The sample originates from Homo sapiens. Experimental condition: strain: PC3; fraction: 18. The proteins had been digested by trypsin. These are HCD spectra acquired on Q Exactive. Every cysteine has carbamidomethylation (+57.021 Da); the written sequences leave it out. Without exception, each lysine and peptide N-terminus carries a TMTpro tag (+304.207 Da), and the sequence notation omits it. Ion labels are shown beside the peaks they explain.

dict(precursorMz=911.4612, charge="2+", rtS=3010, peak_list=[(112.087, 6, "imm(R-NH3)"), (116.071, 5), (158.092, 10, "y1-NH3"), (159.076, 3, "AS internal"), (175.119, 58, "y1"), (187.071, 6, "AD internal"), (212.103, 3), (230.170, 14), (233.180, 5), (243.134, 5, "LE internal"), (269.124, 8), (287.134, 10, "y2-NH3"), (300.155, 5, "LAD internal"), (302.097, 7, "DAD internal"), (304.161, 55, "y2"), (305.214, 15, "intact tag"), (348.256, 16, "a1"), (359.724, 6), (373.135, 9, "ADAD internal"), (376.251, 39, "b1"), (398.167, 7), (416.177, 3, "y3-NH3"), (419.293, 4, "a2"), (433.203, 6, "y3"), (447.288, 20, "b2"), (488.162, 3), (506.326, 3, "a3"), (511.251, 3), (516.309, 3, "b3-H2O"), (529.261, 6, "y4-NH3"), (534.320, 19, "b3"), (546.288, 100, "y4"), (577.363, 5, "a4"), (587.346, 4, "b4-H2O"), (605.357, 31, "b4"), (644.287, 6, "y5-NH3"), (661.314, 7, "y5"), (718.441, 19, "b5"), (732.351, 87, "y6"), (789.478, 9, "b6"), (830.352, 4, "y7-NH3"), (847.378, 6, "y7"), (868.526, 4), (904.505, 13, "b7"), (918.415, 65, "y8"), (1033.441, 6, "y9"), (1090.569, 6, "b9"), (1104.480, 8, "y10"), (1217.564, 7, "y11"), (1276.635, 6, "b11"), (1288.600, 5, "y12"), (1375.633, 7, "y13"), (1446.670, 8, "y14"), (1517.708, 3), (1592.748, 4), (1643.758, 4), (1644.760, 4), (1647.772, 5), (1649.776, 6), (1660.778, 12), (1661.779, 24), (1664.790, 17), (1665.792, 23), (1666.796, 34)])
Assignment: AASALADADADLEER (near certain)
Theoretical neutral mass: 1820.9077 Da | Error: +0.1 ppm | Matched intensity: 79% | Bonds covered: 14 of 14 | Species: Homo sapiens | Neutral mass: 1820.908 Da | Cleavage: one end was not made by the enzyme